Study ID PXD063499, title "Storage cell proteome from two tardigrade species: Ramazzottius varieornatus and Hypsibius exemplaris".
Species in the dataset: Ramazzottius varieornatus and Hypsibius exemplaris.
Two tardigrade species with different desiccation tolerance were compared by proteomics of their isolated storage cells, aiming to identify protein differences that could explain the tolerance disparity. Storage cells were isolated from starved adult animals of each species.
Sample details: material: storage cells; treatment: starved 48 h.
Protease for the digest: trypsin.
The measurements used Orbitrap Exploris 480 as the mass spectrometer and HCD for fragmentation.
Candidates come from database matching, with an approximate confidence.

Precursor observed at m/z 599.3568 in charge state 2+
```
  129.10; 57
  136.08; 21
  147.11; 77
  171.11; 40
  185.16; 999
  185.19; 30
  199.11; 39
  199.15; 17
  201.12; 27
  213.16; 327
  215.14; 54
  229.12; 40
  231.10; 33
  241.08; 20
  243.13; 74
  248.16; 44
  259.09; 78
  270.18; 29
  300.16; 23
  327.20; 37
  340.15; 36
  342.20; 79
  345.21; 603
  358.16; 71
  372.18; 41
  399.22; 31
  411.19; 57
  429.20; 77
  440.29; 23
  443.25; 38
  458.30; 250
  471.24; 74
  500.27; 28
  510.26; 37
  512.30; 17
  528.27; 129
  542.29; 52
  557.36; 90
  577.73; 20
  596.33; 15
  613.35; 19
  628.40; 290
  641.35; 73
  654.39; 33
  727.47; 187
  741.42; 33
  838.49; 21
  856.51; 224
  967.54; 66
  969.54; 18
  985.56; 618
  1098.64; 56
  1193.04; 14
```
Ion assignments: 129.10 (y1-H2O), 147.11 (y1), 171.11 (int. VA), 185.16 (a2), 199.11 (int. PT), 201.12 (int. EV-CO), 213.16 (b2), 215.14 (int. IE-CO), 229.12 (int. EV), 231.10 (int. EE-CO), 241.08 (int. EE-H2O), 243.13 (int. IE), 248.16 (y2), 259.09 (int. EE), 270.18 (y5-H2O^2), 300.16 (int. EVA), 327.20 (y3-H2O), 340.15 (int. EEV-H2O), 342.20 (b3), 345.21 (y3), 358.16 (int. EEV), 372.18 (int. IEE), 399.22 (int. EVAV), 429.20 (int. EEVA), 440.29 (y4-H2O), 443.25 (a4), 458.30 (y4), 471.24 (b4), 557.36 (y5), 628.40 (y6), 641.35 (b6), 727.47 (y7), 856.51 (y8), 967.54 (y9-H2O), 985.56 (y9), 1098.64 (y10)
Leading candidate: VIEEVAVLPTK
Conf.: 0.99
Cleavages seen: 10 of 10